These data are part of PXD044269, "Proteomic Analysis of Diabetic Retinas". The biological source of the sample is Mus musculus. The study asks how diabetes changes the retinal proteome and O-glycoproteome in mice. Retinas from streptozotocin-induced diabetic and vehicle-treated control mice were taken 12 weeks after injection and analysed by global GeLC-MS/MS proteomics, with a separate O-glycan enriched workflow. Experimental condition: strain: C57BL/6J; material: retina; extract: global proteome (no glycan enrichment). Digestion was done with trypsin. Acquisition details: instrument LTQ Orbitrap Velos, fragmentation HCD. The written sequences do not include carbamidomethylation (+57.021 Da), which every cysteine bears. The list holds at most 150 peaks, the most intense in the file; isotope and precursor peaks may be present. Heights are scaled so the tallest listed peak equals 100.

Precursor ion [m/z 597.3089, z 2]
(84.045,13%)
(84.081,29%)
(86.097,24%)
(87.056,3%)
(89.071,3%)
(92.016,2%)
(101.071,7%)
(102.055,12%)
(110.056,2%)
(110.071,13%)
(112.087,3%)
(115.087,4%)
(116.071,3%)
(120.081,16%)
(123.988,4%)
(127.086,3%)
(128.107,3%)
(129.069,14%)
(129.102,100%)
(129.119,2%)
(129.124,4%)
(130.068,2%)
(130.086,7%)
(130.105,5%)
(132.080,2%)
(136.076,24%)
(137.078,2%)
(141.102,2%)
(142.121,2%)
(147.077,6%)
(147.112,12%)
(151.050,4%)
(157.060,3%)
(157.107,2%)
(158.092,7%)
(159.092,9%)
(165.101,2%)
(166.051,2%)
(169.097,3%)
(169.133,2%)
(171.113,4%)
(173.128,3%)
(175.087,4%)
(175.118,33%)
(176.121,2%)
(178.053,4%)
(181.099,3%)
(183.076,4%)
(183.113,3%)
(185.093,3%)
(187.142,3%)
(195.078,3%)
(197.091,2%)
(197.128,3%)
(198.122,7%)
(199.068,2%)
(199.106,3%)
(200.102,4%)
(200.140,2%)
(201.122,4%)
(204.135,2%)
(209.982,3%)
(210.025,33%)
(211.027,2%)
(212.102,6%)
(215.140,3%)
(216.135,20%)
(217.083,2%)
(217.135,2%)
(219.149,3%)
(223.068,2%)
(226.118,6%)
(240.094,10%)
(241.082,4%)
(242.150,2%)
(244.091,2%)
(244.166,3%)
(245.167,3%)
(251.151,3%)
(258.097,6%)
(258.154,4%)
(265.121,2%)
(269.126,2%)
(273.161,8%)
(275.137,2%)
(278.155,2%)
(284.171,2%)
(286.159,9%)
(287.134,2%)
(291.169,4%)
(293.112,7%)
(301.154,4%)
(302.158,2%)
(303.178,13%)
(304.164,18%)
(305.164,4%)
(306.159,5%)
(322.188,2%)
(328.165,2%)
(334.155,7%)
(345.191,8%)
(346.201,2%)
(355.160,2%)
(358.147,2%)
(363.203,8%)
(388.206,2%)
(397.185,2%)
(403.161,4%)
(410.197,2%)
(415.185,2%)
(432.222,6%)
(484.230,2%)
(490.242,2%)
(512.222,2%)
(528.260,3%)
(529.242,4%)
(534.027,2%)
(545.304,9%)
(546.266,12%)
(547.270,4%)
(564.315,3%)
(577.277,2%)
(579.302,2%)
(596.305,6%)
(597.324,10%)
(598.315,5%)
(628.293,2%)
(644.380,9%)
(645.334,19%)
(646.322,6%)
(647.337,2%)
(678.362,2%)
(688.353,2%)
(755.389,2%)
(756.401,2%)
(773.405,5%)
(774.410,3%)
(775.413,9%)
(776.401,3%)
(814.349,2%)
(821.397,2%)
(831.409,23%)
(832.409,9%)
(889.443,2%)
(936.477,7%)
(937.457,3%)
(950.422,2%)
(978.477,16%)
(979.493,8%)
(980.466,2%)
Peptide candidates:
1. SKFWVNEQR: secure, 99%
Modifications: none
Elemental formula: C54H80N16O15
Calculated monoisotopic mass: 1192.5989 Da
Precursor error: +3.6 ppm
From protein: Retinal-specific phospholipid-transporting ATPase ABCA4 (Abca4, O35600)
Measured neutral mass: 1192.603 Da
Residues the ladder does not order: S1-K2
Identified fragments: 175.118 y1, 84.081 immonium K-NH3, 831.409 y6, 216.135 b2, 645.334 y5, 120.081 immonium F, 978.477 y7, 303.178 y2, 84.045 immonium E-H2O, 546.266 y4, 102.055 immonium E, 159.092 immonium W, 832.409 y6 13C, 363.203 b3, 345.191 b3-H2O, 101.071 immonium Q, 198.122 b2-H2O, 158.092 y1-NH3, 432.222 y3, 529.242 y4-NH3, 547.270 internal FWVN, 112.087 immonium R-NH3, 87.056 immonium N, 199.106 b2-NH3, 528.260 y4-H2O, 157.107 y1-H2O, 176.121 y1 13C, 265.121 y4-NH3++, 628.293 y5-NH3